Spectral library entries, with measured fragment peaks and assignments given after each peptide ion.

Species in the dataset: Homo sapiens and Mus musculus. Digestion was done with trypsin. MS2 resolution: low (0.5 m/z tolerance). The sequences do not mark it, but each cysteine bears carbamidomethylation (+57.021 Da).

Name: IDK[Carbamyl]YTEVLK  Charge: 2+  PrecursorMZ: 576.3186
175.2 17
229.1 26 b2
242.2 10
260.1 28 y2
338.2 10
355.2 18
359.3 41 y3
364.2 16
381.1 13
383.2 34 b3-NH3
389.9 18
400.2 66 b3
401.2 16 b3 13C
453.5 30
462.4 126 y7++
464.6 17
472.1 38
488.4 44 y4
546.1 150
553.9 132
555.0 999
555.8 172
558.1 159
559.0 150
566.5 267
567.5 288 precursor-H2O++
627.6 45
633.1 28
643.8 21
677.1 44
678.2 39
682.4 20
700.6 149
701.5 34
734.3 32
752.4 192 y6
753.4 83 y6 13C
754.6 26
762.0 102
763.1 44
775.3 21 b6-H2O
791.3 39
792.4 19
813.6 13
818.5 15
874.8 18
875.5 21 b7-NH3
892.4 18
899.7 19
906.6 30 y7-NH3
923.5 63 y7
924.5 34 y7 13C
975.5 38
976.6 24
988.6 22 b8-NH3
989.5 18 b8-NH3 13C
993.5 25
1005.6 21 b8
1038.6 27 y8
1039.6 20 y8 13C
Match confidence: 90%